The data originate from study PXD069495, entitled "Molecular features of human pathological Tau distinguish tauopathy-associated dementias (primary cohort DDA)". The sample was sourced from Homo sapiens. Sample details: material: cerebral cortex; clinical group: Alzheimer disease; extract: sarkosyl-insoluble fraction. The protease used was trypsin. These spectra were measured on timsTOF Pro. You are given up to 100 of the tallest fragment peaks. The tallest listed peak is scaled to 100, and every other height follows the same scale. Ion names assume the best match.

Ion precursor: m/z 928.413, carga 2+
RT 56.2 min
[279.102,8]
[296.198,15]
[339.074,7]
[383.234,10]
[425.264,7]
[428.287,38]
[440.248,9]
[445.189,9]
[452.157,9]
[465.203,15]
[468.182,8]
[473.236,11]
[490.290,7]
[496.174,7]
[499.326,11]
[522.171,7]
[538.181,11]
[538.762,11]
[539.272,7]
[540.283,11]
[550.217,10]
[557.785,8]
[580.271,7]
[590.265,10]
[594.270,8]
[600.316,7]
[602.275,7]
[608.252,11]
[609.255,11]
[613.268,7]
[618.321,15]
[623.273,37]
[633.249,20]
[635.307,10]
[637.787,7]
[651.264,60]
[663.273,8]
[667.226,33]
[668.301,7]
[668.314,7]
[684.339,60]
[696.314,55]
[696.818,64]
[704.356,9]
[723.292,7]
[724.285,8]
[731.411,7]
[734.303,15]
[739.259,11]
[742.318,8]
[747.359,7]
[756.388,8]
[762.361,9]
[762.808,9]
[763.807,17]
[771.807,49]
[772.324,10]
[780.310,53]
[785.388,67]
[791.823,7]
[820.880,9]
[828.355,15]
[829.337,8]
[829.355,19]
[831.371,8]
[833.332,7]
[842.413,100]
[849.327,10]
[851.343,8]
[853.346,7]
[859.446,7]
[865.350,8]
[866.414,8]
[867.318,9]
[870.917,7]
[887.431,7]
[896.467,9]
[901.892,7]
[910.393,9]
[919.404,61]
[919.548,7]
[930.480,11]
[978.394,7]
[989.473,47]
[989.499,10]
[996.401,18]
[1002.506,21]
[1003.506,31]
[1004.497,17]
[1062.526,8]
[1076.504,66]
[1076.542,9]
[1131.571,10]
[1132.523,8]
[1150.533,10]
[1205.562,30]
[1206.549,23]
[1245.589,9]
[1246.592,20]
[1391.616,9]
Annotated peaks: 425.264 -> y3, 540.283 -> y4, 684.339 -> y6, 785.388 -> y7, 842.413 -> y8, 989.473 -> y9, 1076.504 -> y10, 538.762 -> y10²⁺, 1205.562 -> y11, 1391.616 -> y13, 696.314 -> y13²⁺, 771.807 -> y14²⁺, 828.355 -> y15²⁺, 465.203 -> b4, 651.264 -> b6, 780.310 -> b7, 594.270 -> y11-H2O²⁺, 762.808 -> y14-H2O²⁺, 296.198 -> b3-H2O, 633.249 -> b6-H2O, 849.327 -> b8-H2O, 996.401 -> b9-H2O, 623.273 -> a6, 919.404 -> parent-H2O²⁺, 696.818 -> y13²⁺+i
Leading candidate: LSLC[Trioxidation]GEESFGTGSDHIR
Est. probability: 0.90
Elemental formula: C75H118N22O31S
Theoretical neutral mass: 1854.8054 Da
Share of listed intensity explained: 53%
Cleavages seen: 11 of 16
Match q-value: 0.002
Protein match: Phosphoglucomutase-1 (PGM1, P36871)
Residues: 371-387
Protein's organism: Homo sapiens
Residues the ladder does not order: L1-S2, G5-E6, G12-S13, H15-R17